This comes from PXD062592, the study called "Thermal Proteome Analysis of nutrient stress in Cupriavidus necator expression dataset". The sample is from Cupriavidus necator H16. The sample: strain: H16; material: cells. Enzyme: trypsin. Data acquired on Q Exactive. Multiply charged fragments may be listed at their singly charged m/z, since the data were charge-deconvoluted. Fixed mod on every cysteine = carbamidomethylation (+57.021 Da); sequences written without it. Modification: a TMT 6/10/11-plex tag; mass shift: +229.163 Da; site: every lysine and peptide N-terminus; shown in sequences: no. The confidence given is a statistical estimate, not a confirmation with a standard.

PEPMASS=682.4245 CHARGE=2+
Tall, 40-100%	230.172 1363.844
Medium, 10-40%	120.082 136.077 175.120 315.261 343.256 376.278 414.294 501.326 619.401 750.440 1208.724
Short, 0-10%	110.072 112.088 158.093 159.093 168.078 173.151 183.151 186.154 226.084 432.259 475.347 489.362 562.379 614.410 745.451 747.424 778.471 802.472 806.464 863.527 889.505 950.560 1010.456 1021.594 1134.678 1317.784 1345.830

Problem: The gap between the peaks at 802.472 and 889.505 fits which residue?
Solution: That is a gap of 87.033, so it matches serine (S) (residue mass 87.032).

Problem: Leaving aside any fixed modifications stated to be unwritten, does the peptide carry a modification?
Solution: None to report.

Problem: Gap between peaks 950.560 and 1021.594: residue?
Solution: Observed difference: 71.034. Matching residue: alanine (A). Residue mass: 71.037.

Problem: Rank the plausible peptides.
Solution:
- LASLMGSVK | confident, 99%

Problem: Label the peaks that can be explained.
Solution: 230.172 cleaved tag, 315.261 a1, 343.256 b1, 376.278 y1, 414.294 b2, 475.347 y2, 501.326 b3, 562.379 y3, 614.410 b4, 619.401 y4, 745.451 b5, 750.440 y5, 802.472 b6, 863.527 y6, 889.505 b7, 950.560 y7, 1021.594 y8, 1363.844 parent

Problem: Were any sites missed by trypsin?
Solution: The peptide contains none.

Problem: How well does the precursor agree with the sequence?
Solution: Theoretical m/z = 682.4228, thus error = +2.5 ppm.

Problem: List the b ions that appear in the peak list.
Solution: b1, b2, b3, b4, b5, b6 and b7.

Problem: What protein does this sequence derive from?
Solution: Carbohydrate kinase family protein (H16_A3176, Q0K6X0), residues 278 to 286.